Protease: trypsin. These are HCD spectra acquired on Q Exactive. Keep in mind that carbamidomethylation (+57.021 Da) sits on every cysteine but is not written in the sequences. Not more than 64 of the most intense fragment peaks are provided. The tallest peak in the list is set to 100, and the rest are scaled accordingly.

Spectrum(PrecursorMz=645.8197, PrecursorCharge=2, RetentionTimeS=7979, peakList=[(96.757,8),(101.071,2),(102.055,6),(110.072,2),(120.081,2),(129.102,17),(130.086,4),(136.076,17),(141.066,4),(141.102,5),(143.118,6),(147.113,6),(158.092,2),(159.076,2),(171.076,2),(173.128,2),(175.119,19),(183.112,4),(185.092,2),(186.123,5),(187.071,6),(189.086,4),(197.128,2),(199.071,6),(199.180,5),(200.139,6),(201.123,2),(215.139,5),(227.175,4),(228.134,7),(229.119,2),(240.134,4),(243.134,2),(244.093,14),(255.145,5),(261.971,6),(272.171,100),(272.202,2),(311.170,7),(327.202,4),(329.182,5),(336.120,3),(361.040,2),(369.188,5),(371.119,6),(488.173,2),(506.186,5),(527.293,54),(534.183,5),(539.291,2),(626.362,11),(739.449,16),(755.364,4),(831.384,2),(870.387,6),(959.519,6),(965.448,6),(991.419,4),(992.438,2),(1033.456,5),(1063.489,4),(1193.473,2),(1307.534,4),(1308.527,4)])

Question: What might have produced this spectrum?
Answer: ESDGYLVPASPR
Chance of being right: 99%

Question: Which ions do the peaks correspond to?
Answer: {"272.17": "y(2)", "527.29": "y(5)", "175.12": "y(1)", "136.08": "Imm-Y", "739.45": "y(7)", "626.36": "y(6)", "371.12": "b(4)-18", "102.06": "a(1)", "199.07": "b(2)-18", "255.15": "y(2)-17", "534.18": "b(5)-18", "141.07": "internal AS-18", "189.09": "a(2)", "336.12": "internal DGY", "158.09": "y(1)-17", "197.13": "internal VP", "159.08": "internal AS", "185.09": "internal SP"}

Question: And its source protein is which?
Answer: Kinesin-like protein (TRIADDRAFT_23272, B3RQU7, Trichoplax adhaerens), residues 53 to 64.

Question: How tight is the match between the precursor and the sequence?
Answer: The calculated m/z equals 645.8199; accordingly, the error equals -0.3 ppm.

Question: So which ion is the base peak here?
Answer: The ion y(2) accounts for m/z 272.171: the last 2 residues (PR), charge 1+.